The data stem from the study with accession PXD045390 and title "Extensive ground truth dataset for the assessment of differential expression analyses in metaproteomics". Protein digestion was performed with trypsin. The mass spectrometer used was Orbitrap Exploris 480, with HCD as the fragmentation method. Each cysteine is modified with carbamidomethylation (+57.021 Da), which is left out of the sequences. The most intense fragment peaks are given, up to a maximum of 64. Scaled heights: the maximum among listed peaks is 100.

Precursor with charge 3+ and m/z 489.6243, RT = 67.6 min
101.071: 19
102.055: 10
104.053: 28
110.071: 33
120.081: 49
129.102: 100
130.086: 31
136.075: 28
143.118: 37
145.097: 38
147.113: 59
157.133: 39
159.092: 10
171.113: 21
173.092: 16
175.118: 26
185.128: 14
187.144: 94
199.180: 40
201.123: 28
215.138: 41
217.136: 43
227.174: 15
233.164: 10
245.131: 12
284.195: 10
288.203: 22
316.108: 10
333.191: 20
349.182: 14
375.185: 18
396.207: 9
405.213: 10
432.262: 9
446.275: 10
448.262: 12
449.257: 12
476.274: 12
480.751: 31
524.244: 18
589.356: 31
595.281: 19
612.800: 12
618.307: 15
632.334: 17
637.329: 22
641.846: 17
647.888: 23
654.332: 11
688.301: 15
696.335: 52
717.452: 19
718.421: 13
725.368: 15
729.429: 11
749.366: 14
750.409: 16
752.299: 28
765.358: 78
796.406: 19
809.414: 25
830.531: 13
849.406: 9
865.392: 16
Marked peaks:
y1 +K	147.113
y4 +ETV	476.274
y5 +L	589.356
y6 +K	717.452
y7 +L	830.531
y11++	647.888
y11+++	432.262
b2 +TA	173.092
b5 +HDV	524.244
b6 +L	637.329
b7 +L	750.409
y1-H2O	129.102
y1-NH3	130.086
a2	145.097
imm(E)	102.055
imm(H)	110.071
ID: TAHDVLLKLETVK
Estimated confidence: 99%
Modified residues: none
Formula: C66H115N17O20
Calculated mass: 1465.8504 Da
Error: +0.4 ppm
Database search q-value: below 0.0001
Observed mass: 1465.851 Da
Order taken from the database: T1-A2, H3-V5, E10-V12